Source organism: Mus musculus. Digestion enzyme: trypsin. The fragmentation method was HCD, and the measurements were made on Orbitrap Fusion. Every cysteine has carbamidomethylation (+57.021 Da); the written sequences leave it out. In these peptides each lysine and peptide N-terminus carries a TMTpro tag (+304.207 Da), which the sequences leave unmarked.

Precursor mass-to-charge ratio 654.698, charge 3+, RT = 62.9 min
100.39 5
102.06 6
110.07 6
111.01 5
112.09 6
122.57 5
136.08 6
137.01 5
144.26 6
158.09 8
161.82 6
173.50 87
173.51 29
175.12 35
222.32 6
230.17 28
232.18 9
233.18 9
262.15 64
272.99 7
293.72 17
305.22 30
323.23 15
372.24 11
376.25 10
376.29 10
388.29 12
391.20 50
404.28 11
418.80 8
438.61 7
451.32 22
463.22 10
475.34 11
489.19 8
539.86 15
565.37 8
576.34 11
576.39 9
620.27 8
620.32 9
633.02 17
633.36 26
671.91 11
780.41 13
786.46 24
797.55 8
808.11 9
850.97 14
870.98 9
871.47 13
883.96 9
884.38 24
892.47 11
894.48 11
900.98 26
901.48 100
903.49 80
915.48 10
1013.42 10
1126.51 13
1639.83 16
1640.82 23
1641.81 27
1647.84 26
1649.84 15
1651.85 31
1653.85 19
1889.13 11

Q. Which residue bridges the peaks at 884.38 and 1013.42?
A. The step is 129.04; glutamate (E) has residue mass 129.04 and matches it.

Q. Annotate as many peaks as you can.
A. {"imm. E": 102.06, "imm. R-17": 112.09, "imm. Y": 136.08, "y1-17": 158.09, "y1": 175.12, "y2": 262.15, "cleaved tag": 305.22, "a1": 376.29, "y3": 391.20, "b1": 404.28, "b2^2": 418.80, "b3^2": 475.34, "y4-17": 489.19, "b4^2": 539.86, "y5": 620.27, "b6^2": 671.91, "b8^2": 786.46, "b9^2": 850.97, "y7": 884.38, "b10^2": 894.48, "y8": 1013.42, "y9": 1126.51}

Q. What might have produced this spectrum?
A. VKLETYNDESR (99%)

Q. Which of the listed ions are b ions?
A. b1, b2, b3, b4, b6, b8, b9 and b10.

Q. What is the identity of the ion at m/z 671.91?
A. Identity of m/z 671.91: b6^2 - the first 6 residues (VKLETY), charge 2+.